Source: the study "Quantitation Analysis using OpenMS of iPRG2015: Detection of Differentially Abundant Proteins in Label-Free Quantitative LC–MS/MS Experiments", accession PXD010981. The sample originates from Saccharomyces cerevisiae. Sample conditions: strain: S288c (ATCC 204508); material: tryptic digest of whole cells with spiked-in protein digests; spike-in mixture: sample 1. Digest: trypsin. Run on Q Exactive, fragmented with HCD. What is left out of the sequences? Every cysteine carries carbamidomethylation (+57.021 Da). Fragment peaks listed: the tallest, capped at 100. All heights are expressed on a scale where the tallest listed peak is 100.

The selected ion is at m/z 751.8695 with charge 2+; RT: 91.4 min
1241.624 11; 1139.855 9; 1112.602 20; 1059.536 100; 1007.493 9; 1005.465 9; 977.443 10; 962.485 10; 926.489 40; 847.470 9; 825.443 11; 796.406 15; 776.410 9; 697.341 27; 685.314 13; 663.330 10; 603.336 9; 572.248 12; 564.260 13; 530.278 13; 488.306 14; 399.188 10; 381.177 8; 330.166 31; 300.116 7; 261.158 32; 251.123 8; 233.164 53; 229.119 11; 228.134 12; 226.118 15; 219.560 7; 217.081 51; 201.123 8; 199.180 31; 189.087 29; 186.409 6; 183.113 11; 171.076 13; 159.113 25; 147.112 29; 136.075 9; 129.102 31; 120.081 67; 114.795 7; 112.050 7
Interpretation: TDLNPDMIDLLDK
Confidence: almost certain
PTMs: none | Elemental formula: C64H107N15O24S | Calculated monoisotopic mass: 1501.7334 Da | Bonds covered: 9 of 12 | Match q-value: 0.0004 | Protein match: Mitogen-activated protein kinase KSS1 (KSS1, P14681)
Ions assigned: {"y1-H2O": 129.102, "y1": 147.112, "a2": 189.087, "b2": 217.081, "b3": 330.166, "y4": 488.306, "y9^2": 530.278, "y5": 603.336, "y7": 847.470, "y8": 962.485, "y9": 1059.536, "b11": 1241.624}